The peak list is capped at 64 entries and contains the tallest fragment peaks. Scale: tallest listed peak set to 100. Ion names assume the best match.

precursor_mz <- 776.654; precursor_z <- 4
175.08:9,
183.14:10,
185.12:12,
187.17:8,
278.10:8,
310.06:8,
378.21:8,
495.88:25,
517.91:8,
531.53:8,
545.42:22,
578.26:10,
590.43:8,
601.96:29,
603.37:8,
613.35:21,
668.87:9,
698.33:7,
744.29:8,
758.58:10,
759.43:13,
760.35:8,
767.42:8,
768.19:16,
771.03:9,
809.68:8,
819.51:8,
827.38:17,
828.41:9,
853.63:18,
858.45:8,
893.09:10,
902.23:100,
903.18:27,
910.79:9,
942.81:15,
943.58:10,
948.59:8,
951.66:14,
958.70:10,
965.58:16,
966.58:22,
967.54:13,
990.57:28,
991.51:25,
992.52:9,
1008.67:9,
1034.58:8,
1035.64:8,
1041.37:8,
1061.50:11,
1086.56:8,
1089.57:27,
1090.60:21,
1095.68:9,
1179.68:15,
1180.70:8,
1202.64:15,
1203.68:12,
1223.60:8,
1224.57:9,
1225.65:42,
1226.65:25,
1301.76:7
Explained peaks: y1 +R at 175.08, y8 at 991.51, y10 +PH at 1225.65, y10++ at 613.35, y12++ +YE at 759.43, y14++ +ST at 853.63, y15++ +P at 902.23, y16++ +V at 951.66, b6 at 698.33, b7 +E at 827.38, b8 +Y at 990.57, b8++ at 495.88, b9 +V at 1089.57, b9++ at 545.42, b10 +I at 1202.64, b11 +V at 1301.76, y15-H2O++ at 893.09, b10++ or y15+++ at 601.96, b7 isotope at 828.41, y8 isotope at 992.52, b9 isotope at 1090.60, y10 isotope at 1226.65
Candidate peptides:
- FRLPPSEYVIVPSTYEPHQEGEFILR [0.90]
Modified residues: none
Theoretical neutral mass: 3102.5815 Da
Share of listed intensity explained: 54%
Bond coverage: 11 of 25
Residues whose order the peaks leave open: F1-S6, S13-T14, Y15-E16, P17-H18, Q19-L25

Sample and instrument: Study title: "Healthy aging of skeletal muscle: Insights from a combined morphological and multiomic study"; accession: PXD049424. Sampled organism(s): Homo sapiens. Cryosections lysed in SDS buffer with sonication, reduced (TCEP), alkylated (IAA), S-Trap trypsin digestion; nano-LC C18 120 min gradient, DIA acquisition on Orbitrap with iRT standards; MaxQuant library-based LFQ. Sample conditions: material: skeletal muscle biopsy; clinical group: healthy (no neuromuscular disorder); extract: whole tissue protein lysate, tryptic digest. Enzyme: trypsin. Note that the data were acquired on Orbitrap Fusion Lumos with HCD fragmentation. Fragment m/z values are accurate only to about 0.5.